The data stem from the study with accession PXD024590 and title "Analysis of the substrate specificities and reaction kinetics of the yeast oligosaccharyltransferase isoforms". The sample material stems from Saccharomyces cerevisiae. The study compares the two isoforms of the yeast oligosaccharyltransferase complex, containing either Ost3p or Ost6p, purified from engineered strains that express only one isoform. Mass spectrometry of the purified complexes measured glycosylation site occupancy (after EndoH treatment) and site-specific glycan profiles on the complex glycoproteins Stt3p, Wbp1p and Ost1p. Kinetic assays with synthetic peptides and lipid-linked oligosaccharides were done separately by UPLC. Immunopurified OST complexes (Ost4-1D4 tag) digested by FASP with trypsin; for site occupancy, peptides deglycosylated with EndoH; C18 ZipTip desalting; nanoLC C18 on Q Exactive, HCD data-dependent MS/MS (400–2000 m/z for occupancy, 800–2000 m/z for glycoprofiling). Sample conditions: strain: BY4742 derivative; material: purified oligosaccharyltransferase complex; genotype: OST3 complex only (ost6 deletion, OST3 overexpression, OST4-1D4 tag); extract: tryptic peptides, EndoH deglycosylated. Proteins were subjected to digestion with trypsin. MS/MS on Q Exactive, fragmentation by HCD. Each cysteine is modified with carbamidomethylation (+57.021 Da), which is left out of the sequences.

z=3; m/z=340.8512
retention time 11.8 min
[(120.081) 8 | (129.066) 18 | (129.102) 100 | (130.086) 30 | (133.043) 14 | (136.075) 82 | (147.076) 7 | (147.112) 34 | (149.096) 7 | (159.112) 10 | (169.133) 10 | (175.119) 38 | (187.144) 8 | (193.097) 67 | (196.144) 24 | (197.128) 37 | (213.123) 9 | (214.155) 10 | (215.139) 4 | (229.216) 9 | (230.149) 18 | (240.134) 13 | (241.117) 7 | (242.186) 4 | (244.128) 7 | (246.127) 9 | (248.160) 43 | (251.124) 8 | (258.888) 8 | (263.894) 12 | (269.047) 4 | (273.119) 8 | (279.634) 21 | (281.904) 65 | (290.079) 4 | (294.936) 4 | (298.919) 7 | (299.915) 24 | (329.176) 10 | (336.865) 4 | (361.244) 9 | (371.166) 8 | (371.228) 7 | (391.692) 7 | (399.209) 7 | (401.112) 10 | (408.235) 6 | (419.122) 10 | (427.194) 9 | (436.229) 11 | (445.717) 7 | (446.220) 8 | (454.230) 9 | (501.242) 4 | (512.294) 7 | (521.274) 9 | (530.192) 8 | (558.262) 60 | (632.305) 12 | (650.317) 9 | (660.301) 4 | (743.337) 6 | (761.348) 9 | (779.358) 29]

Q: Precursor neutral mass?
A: First m/z − 1.00728, then × 3: 1019.532 Da.

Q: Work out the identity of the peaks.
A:
| m/z | ion |
|---|---|
| 147.112 | y1+ +K |
| 248.160 | y2+ +T |
| 361.244 | y3+ +L |
| 521.274 | y4+ +C |
| 650.317 | y5+ +E |
| 779.358 | y6+ +E |
| 454.230 | y7++ +K |
| 242.186 | b2+ +LK |
| 371.228 | b3+ +E |
| 660.301 | b5+ +EC |
| 129.102 | y1-H2O+ |
| 130.086 | y1-NH3+ |
| 230.149 | y2-H2O+ |
| 632.305 | y5-H2O+ |
| 761.348 | y6-H2O+ |
| 445.717 | y7-NH3++ |
| 401.112 | int. EEC-H2O |
| 419.122 | int. EEC |
| 133.043 | immonium C(cam) |
| 446.220 | y7-NH3++ iso1 |

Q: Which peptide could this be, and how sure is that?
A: LKEECLTK - 99%